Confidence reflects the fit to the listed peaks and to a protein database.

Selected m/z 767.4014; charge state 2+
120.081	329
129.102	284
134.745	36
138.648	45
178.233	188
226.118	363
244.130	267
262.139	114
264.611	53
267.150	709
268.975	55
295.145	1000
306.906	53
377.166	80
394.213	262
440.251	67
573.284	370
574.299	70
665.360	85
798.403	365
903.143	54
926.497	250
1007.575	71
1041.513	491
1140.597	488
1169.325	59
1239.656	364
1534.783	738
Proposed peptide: FFVVDKPQPVDKD
Probability correct: 99%
Chemical formula: C72H108N16O21 | Calculated mass: 1532.7875 Da | Intensity explained: 77% | Bond coverage: 8 of 12 | Source protein: Glyoxalase domain-containing protein 4 (LOC113491685, A0A7E5V8F7) | Protein positions: 124-136 | Protein's organism: Trichoplusia ni | Precursor neutral mass: 1532.788 Da | Peptide ends: one end was not made by the enzyme | Residues the ladder does not order: P7-Q8, P9-V10, K12-D13
Fragment annotation: y2 = 262.139, y3 = 377.166, y5 = 573.284, y7 = 798.403, y8 = 926.497, y9 = 1041.513, y10 = 1140.597, y11 = 1239.656, b2 = 295.145, b3 = 394.213, y2-H2O = 244.130, a2 = 267.150, internal-PQ = 226.118, internal-VDKP = 440.251, internal-PQPVDK = 665.360, imm F = 120.081

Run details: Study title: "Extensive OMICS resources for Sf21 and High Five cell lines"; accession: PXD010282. The study's record names Spodoptera frugiperda and Trichoplusia ni. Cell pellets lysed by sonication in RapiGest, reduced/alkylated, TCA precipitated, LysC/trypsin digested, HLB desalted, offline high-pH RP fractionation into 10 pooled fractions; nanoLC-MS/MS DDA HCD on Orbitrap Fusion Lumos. Conditions of this sample: strain: High Five; material: cells; extract: tryptic peptides, high pH reversed-phase prefractionated; method: MaxQuant Andromeda peak list, HCD FTMS. Protease for the digest: trypsin. These are deconvoluted peaks, so an ion of higher charge, the precursor included, can appear at its 1+ m/z.